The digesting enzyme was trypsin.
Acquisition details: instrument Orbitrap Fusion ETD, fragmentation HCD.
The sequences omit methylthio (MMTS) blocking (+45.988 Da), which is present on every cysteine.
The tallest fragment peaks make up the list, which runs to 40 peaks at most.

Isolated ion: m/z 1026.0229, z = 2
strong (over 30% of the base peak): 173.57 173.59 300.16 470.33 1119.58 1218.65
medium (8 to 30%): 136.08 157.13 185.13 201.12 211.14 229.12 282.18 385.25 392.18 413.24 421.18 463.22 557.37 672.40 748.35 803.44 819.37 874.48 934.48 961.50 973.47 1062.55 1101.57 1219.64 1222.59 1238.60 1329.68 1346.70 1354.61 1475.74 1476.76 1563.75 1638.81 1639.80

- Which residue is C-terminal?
  K, lysine.

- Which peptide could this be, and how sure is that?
  AIDIYEQVGTSAMDSPLLK
Certainty: 0.99

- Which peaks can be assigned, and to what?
    136.08 Y immonium
  157.13 a2
  185.13 b2
  201.12 int ID-CO
  211.14 int PL
  229.12 int ID
  300.16 b3
  385.25 a4
  392.18 int DIY
  413.24 b4
  421.18 int YEQ
  470.33 y4
  557.37 y5
  672.40 y6
  874.48 y8
  961.50 y9
  1062.55 y10
  1101.57 y11-H2O
  1119.58 y11
  1218.65 y12
  1329.68 y13-NH3
  1346.70 y13
  1475.74 y14
  1638.81 y15
  1639.80 y15 isotope

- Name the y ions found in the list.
  y4, y5, y6, y8, y9, y10, y11, y12, y13, y14 and y15.

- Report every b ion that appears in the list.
  b2, b3 and b4.

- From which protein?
  Alpha-soluble NSF attachment protein (Napa, Q9DB05), residues 181 to 199.